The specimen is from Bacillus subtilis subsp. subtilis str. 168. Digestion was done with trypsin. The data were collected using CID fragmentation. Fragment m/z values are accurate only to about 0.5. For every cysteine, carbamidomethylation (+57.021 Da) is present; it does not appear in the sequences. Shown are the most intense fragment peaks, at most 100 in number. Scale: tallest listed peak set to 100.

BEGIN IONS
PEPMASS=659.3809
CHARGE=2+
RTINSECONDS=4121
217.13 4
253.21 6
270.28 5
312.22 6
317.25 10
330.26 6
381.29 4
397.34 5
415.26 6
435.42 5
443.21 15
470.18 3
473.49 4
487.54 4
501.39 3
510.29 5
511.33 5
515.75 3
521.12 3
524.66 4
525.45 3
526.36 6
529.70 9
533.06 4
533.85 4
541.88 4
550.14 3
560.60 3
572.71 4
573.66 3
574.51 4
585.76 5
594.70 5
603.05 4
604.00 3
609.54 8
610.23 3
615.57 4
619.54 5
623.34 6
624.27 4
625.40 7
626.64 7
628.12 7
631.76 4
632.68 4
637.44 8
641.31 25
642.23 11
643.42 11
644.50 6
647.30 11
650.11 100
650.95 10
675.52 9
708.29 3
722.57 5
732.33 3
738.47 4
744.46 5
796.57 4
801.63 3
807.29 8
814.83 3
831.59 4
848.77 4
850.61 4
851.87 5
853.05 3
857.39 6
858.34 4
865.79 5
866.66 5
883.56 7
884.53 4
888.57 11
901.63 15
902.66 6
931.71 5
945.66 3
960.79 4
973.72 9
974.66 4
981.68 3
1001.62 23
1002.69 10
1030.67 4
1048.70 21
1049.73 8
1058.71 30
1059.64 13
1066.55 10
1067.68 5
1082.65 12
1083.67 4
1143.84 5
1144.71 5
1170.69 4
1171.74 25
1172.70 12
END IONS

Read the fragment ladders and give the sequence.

The precursor, m/z 659.3809 with charge state 2+, has neutral mass 1316.747 Da.

The y series goes from the C-terminus, and its starting value is water plus a proton (19.018):
y(n) 317.25: +298.23 = unidentified residues
y(n) 487.54: +170.29 = a gap (could be A + V, or G + L/I, in either order)
y(n) 574.51: +86.97 = S
y(n) 675.52: +101.01 = T
y(n) 901.63: +226.11 = a gap (could be E + P, or L/I + L/I, in either order)
y(n) 1048.70: +147.07 = F
Between the last y ion and the whole peptide (MH+): 269.05 = a gap (could be L/I + R, in either order)

For the b series, read from the N-terminus and start from a proton (1.007):
b2 270.28: +269.27 = a gap (could be L/I + R, in either order)
b(n) 643.42: +373.14 = unidentified residues
b(n) 744.46: +101.04 = T
b(n) 831.59: +87.13 = S
b(n) 888.57: +56.98 = G
b(n) 1001.62: +113.05 = L/I
b(n) 1058.71: +57.09 = G
b(n) 1171.74: +113.03 = L/I
Last b -> MH+ - H2O (whole peptide): 128.00 = K/Q

Combined: [269.27]F[226.11]TSGLGL(K/Q). These steps give only the mass of each gap. I and L are not distinguished.

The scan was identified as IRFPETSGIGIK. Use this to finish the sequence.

- IR: calculated 269.185, observed 269.27
- PE: calculated 226.095, observed 226.11
The whole peptide comes to 1316.745 Da, against 1316.747 measured.

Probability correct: 0.99
Assigned peaks:
* 253.21 = b2-17
* 270.28 = b2
* 317.25 = y3
* 487.54 = y5
* 574.51 = y6
* 625.40 = b5-18
* 643.42 = b5
* 650.11 = p-18^2+
* 675.52 = y7
* 744.46 = b6
* 831.59 = b7
* 883.56 = y9-18
* 888.57 = b8
* 901.63 = y9
* 902.66 = y9 isotope
* 1001.62 = b9
* 1002.69 = b9 isotope
* 1048.70 = y10
* 1049.73 = y10 isotope
* 1058.71 = b10
* 1059.64 = b10 isotope
* 1171.74 = b11
* 1172.70 = b11 isotope